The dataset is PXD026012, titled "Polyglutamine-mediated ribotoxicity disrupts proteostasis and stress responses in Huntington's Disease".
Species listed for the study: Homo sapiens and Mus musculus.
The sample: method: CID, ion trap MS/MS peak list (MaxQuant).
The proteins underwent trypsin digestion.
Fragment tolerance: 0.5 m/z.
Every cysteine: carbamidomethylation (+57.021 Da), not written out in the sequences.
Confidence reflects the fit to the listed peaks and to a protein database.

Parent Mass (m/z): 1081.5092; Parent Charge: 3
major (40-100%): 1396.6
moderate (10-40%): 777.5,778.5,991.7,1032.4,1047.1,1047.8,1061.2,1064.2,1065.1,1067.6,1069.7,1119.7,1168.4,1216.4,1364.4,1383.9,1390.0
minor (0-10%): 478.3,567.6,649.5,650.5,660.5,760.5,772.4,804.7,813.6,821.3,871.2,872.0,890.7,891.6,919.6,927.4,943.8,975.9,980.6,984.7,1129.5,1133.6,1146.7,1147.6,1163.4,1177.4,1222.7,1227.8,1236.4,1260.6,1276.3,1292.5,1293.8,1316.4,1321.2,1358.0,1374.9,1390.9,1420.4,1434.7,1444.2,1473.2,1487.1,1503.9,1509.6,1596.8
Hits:
  LLEDGEDFNLGDALDSSNSMQTIQK[Carbamyl]TTTR (fairly confident, 85%)
PTMs: carbamylation on K25 | Share of listed intensity explained: 25% | Bond coverage: 13 of 28 | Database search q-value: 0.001 | From protein: Keratin, type I cytoskeletal 18 (KRT18, P05783) | Measured neutral mass: 3241.506 Da
Matched peaks: 478.3 (y(4)); 649.5 (y(5)); 760.5 (y(6)-NH3); 772.4 (b(7)); 777.5 (y(6)); 778.5 (y(6) isotope); 813.6 (y(14)(2+)); 871.2 (y(15)(2+)); 890.7 (y(7)); 919.6 (b(8)); 991.7 (y(8)); 1119.7 (y(9)); 1129.5 (b(10)-NH3); 1146.7 (b(10)); 1147.6 (b(10) isotope); 1177.4 (b(22)(2+)); 1236.4 (y(22)(2+)); 1293.8 (y(23)(2+)); 1444.2 (y(26)(2+))